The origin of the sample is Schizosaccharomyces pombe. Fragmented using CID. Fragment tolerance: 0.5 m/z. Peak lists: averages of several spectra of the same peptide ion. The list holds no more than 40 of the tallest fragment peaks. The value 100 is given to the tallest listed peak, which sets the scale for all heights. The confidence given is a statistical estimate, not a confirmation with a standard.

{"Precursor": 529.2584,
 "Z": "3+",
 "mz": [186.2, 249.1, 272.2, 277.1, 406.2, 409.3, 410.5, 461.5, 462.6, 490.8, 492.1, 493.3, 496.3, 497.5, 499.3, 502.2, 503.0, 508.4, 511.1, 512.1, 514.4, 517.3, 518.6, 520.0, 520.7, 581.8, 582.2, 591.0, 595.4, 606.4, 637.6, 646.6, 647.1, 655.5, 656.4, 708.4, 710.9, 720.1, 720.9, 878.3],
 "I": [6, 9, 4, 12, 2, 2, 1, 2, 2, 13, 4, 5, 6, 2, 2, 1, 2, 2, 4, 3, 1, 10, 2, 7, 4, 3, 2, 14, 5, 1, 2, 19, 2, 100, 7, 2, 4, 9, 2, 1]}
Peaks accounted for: {"y12++": 655.5, "y12-H2O++": 646.6, "y11++": 591.0, "y9++": 490.8, "b2+": 277.1, "b4-H2O+ or y10-H2O++": 517.3, "a2+ or y4++": 249.1, "y13++": 720.1, "y4+": 496.3, "y5+": 595.4, "y13-H2O++": 710.9, "y2+": 272.2, "y11-H2O++": 581.8, "y3+": 409.3, "y6+": 708.4, "b3+": 406.2}
Proposed peptide: FEEEAGSQIVSHPR (confidence 0.99)
PTMs: none; Elemental formula: C68H104N20O24; Calculated monoisotopic mass: 1584.7532 Da; Share of listed intensity explained: 76%; Cleavages seen: 9 of 13; Species: Schizosaccharomyces pombe; Residues whose order the peaks leave open: E4-A5, G6-Q8, P13-R14